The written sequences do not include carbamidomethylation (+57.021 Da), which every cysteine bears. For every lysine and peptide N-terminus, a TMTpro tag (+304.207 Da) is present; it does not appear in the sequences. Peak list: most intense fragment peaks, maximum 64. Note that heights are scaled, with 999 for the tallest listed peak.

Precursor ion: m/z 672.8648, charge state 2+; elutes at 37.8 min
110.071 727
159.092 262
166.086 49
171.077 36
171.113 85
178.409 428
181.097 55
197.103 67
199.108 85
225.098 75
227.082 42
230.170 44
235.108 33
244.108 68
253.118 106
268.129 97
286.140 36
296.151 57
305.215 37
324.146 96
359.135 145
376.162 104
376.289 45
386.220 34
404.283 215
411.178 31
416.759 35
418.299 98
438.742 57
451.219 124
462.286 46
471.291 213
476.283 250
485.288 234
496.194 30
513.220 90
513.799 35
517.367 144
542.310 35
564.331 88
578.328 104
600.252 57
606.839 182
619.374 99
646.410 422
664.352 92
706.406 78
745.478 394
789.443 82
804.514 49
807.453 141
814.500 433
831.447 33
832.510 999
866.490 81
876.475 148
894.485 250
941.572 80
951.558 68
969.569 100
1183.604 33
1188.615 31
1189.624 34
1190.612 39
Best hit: VIEVSHWGN 0.99
Modifications: only the fixed ones; Molecular formula: C55[13C]7H94N14[15N]2O17; Precursor mass error: -0.6 ppm; Share of listed intensity explained: 66%; Backbone bonds with an ion: 8 of 8; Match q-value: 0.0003; Source protein: Dolichyl-diphosphooligosaccharide--protein glycosyltransferase subunit 1 (RPN1, P04843); Protein positions: 233-241; Neutral mass: 1343.715 Da; Peptide ends: one end was not made by the enzyme
Fragment ions:
m/z 110.07: imm H
m/z 159.09: imm W
m/z 197.10: SH-CO internal
m/z 225.10: SH internal
m/z 244.11: WG internal
m/z 296.15: HW-CO internal
m/z 305.22: cleaved tag
m/z 324.15: HW internal
m/z 359.14: y3-NH3
m/z 376.16: y3
m/z 376.29: a1
m/z 404.28: b1
m/z 411.18: SHW internal
m/z 476.28: b6-H2O++
m/z 485.29: b6++
m/z 496.19: y4-NH3
m/z 513.22: y4
m/z 517.37: b2
m/z 578.33: b7++
m/z 600.25: y5
m/z 606.84: b8++
m/z 646.41: b3
m/z 664.35: precursor-NH3++
m/z 745.48: b4
m/z 804.51: a5
m/z 814.50: b5-H2O
m/z 832.51: b5
m/z 941.57: a6
m/z 951.56: b6-H2O
m/z 969.57: b6

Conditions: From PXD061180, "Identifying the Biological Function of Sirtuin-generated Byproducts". Species: Homo sapiens. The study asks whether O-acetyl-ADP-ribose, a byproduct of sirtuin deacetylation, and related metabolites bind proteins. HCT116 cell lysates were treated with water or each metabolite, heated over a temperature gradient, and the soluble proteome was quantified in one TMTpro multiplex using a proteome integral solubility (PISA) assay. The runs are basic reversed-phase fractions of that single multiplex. The sample: strain: HCT116; material: cell lysate; extract: soluble fraction after 48-58 °C heat gradient; multiplexed treatments: water control, O-acetyl-ADP-ribose, ADP-ribose, nicotinamide, NAD, AMP (1 mM each). Digestion: trypsin. Spectra were recorded on Orbitrap Fusion Lumos using HCD fragmentation.